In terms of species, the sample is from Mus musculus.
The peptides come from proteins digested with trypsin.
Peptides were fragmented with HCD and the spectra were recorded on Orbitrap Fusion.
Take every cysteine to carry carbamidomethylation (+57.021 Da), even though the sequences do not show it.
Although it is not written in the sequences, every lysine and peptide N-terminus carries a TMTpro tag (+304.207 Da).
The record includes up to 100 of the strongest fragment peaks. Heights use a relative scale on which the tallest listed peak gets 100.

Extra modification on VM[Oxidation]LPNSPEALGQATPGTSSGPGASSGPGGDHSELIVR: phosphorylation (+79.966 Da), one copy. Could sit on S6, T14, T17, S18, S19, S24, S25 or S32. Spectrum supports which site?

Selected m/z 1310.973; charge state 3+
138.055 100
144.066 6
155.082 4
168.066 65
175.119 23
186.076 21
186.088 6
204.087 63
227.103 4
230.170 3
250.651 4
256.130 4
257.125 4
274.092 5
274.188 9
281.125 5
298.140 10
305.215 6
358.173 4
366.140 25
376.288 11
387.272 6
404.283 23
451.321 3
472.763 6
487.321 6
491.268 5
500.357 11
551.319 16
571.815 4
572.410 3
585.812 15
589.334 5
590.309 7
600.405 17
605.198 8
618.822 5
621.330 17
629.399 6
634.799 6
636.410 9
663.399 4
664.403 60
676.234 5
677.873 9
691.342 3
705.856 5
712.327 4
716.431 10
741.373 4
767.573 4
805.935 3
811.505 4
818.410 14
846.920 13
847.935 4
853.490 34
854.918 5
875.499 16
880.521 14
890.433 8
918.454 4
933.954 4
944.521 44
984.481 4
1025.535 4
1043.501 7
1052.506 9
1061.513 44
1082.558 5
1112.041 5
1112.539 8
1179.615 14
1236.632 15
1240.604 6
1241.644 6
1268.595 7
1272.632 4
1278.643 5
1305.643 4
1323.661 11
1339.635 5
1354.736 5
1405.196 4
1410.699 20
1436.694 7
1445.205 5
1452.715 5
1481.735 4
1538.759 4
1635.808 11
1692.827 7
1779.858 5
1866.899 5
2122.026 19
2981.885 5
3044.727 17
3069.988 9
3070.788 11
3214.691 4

VM[Oxidation]LPNS[Phospho]PEALGQATPGTSSGPGASSGPGGDHSELIVR, with S6 as the site. Placement on S6 fits y24++ at 1112.041, b8 at 1268.595 and b10 at 1452.715; placement on T14 does not. A modification at S6 accounts for y23++ at 1061.513, b8 at 1268.595 and y23 at 2122.026, whereas one at T17 does not. The ion evidence from y23++ at 1061.513, b8 at 1268.595 and y23 at 2122.026 matches a modified S6 and not a modification on S18.

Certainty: 99%
Labelled peaks: 155.082 int PG; 175.119 y1; 186.088 int GQ; 227.103 int PE; 256.130 int TPG; 257.125 int GQA; 274.188 y2; 298.140 int PEA; 305.215 intact tag; 358.173 int GQAT; 376.288 a1; 387.272 y3; 404.283 b1; 487.321 b2-CH4SO; 500.357 y4; 551.319 b2; 590.309 y11++; 600.405 b3-CH4SO; 605.198 int PNS[Phospho]PE; 618.822 y12++; 629.399 y5; 636.410 a3; 664.403 b3; 676.234 int PNS[Phospho]PEA; 705.856 y14++; 716.431 y6; 741.373 y15++; 811.505 b5-CH4SO; 818.410 y17++; 846.920 y18++; 853.490 y7; 875.499 b5; 890.433 y19++; 933.954 y20++; 944.521 b6-H3PO4; 984.481 y21++; 1025.535 y9; 1052.506 y23-H2O++; 1061.513 y23++; 1082.558 y10; 1112.041 y24++; 1112.539 y24++ isotope; 1179.615 y11; 1236.632 y12; 1240.604 a8; 1241.644 b9-H3PO4; 1268.595 b8; 1323.661 y13; 1339.635 b9; 1354.736 b10-H3PO4; 1410.699 y14; 1436.694 y31-NH3++; 1445.205 y31++; 1452.715 b10; 1481.735 y15; 1538.759 y16; 1635.808 y17; 1692.827 y18; 1779.858 y19; 1866.899 y20; 2122.026 y23